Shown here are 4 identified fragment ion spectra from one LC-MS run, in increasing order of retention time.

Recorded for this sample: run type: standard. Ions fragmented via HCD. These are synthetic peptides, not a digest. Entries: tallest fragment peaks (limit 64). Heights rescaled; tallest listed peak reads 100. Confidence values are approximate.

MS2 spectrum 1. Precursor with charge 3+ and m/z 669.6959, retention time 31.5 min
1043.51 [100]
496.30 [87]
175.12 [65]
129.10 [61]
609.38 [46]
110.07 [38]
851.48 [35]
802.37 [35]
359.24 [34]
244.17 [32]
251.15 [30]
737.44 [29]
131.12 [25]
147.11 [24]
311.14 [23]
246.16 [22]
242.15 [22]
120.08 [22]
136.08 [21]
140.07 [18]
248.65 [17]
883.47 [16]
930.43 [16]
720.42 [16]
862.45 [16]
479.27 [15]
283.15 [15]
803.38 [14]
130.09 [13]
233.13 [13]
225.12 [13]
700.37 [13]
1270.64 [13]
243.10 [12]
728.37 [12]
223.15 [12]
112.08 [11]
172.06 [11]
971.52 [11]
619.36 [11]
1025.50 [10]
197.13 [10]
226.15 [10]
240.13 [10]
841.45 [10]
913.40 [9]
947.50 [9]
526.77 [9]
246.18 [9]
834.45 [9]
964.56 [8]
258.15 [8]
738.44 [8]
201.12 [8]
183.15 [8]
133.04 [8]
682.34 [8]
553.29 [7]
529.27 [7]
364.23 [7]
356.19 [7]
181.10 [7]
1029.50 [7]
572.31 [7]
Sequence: LQSNREISDINQIHLAR (near certain, 99%)
Modifications: none
Error: +0.1 ppm
Stretches of unproven order: S3-E6, S8-D9
What each peak is: imm(H) = 110.07; y1 = 175.12; internal IS = 201.12; internal IH-CO = 223.15; b2-NH3 = 225.12; b2 = 242.15; y2 = 246.16; y4^2+ = 248.65; internal IH = 251.15; internal INQ = 356.19; y3 = 359.24; internal IHL = 364.23; y4-NH3 = 479.27; y4 = 496.30; y5 = 609.38; a6 = 700.37; y6-NH3 = 720.42; b6 = 728.37; y6 = 737.44; y7-NH3 = 834.45; b7 = 841.45; y7 = 851.48; y15^2+ = 883.47; y16^2+ = 947.50; y8 = 964.56; b9-H2O = 1025.50; b9 = 1043.51; b11 = 1270.64

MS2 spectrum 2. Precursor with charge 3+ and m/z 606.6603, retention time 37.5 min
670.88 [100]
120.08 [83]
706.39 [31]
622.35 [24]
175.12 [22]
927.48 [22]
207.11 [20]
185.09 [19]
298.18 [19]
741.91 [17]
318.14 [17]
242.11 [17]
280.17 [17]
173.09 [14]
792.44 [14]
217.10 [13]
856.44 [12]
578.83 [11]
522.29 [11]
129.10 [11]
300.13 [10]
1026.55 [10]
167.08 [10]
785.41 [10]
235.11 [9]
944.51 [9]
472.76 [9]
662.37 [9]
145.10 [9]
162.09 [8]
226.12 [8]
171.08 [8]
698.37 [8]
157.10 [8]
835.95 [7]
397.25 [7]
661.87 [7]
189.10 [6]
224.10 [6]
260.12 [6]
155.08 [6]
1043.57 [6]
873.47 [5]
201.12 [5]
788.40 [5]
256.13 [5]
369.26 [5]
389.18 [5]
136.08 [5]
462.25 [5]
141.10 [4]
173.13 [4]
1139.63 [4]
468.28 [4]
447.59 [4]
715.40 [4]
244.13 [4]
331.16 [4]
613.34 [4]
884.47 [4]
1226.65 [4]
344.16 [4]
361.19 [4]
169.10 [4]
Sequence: FSTAAPSLVAASPRTWR (near certain, 99%)
Modifications: none
Error: +0.4 ppm
Stretches of unproven order: A11-S12, P13-R14
What each peak is: imm(F) = 120.08; internal AP-CO = 141.10; internal TA-CO = 145.10; internal TA-H2O = 155.08; internal PS-CO = 157.10; internal PS-H2O = 167.08; internal AP = 169.10; internal TA = 173.09; internal SL-CO = 173.13; y1 = 175.12; internal PS = 185.09; internal SL = 201.12; a2 = 207.11; b2-H2O = 217.10; internal TAA-H2O = 226.12; b2 = 235.11; internal STA-H2O = 242.11; internal TAA = 244.13; internal APS = 256.13; internal STA = 260.12; internal PSL-H2O = 280.17; internal PSL = 298.18; b3-H2O = 318.14; internal STAA = 331.16; y2 = 361.19; b4-H2O = 389.18; internal PSLV = 397.25; y3 = 462.25; internal PSLVA = 468.28; y8^2+ = 472.76; y9^2+ = 522.29; y10^2+ = 578.83; y11-H2O^2+ = 613.34; y11^2+ = 622.35; y12-H2O^2+ = 661.87; y12-NH3^2+ = 662.37; y12^2+ = 670.88; y5-NH3 = 698.37; y13^2+ = 706.39; y5 = 715.40; y14^2+ = 741.91; y6-NH3 = 785.41; y15^2+ = 792.44; y16^2+ = 835.95; y7 = 873.47; y8 = 944.51; y9-NH3 = 1026.55; y9 = 1043.57; y10-NH3 = 1139.63

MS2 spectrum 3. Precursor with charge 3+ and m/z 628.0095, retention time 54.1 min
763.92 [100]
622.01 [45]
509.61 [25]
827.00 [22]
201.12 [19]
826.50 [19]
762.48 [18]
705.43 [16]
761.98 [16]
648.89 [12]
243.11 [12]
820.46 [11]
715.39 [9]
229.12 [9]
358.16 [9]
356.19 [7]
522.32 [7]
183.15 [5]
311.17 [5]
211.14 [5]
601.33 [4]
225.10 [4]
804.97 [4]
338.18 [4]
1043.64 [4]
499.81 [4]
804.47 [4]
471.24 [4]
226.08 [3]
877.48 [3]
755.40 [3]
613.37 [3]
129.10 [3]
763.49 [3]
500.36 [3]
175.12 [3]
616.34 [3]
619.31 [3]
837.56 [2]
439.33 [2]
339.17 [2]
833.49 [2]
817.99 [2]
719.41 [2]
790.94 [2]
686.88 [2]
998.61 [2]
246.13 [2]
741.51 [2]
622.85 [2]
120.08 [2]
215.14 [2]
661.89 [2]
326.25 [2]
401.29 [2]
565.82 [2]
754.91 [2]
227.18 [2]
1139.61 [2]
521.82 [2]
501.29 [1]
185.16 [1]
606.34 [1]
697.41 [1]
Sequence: QNIPGEIERILNSVGSR (near certain, 99%)
Modifications: none
Error: -0.1 ppm
Stretches of unproven order: E6-I7, R9-L11, N12-S16
What each peak is: y1 = 175.12; internal IP-CO = 183.15; internal IP = 211.14; b2-H2O = 225.10; b2-NH3 = 226.08; internal IL = 227.18; b2 = 243.11; b3-H2O = 338.18; b3-NH3 = 339.17; b3 = 356.19; y9^2+ = 501.29; y14^3+ = 509.61; y10^2+ = 565.82; y6 = 619.31; p-H2O^3+ = 622.01; y12^2+ = 686.88; y13^2+ = 715.39; y14-H2O^2+ = 754.91; y14-NH3^2+ = 755.40; y14^2+ = 763.92; y15^2+ = 820.46; y16^2+ = 877.48

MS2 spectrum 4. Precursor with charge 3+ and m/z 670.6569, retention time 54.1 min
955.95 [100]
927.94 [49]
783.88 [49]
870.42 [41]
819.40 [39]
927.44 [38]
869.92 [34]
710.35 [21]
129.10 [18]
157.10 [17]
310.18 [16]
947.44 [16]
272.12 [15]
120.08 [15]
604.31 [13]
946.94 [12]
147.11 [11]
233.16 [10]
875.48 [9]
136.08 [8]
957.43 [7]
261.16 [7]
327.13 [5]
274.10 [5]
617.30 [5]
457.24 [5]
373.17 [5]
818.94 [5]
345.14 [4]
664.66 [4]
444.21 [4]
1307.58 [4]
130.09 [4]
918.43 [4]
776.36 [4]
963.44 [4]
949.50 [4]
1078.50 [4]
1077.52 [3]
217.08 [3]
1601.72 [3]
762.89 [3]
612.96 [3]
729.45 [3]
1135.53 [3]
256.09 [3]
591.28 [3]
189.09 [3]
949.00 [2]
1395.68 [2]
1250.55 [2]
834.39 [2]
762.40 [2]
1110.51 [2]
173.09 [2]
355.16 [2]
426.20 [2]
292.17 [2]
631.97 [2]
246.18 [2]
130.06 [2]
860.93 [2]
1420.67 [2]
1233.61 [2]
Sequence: VGDTAFWRGPFGDFFYK (near certain, 99%)
Modifications: none
Error: +0.8 ppm
Stretches of unproven order: R8-F11, G12-D13
What each peak is: imm(F) = 120.08; a2 = 129.10; y1-NH3 = 130.09; imm(Y) = 136.08; y1 = 147.11; b2 = 157.10; internal TA = 173.09; internal DT-CO = 189.09; internal DT = 217.08; internal GDT-H2O = 256.09; b3 = 272.12; internal GDT = 274.10; y2-H2O = 292.17; y2 = 310.18; internal GDTA = 345.14; b4-H2O = 355.16; b4 = 373.17; b5-H2O = 426.20; b5 = 444.21; y3 = 457.24; b6 = 591.28; y4 = 604.31; y10^2+ = 617.30; p-H2O^3+ = 664.66; y11^2+ = 710.35; y6 = 776.36; y12^2+ = 783.88; y13^2+ = 819.40; y14^2+ = 869.92; y14^2+ iso1 = 870.42; y15-H2O^2+ = 918.43; y15^2+ = 927.44; y15^2+ iso1 = 927.94; y16-H2O^2+ = 946.94; y16-NH3^2+ = 947.44; y16^2+ = 955.95; y10 = 1233.61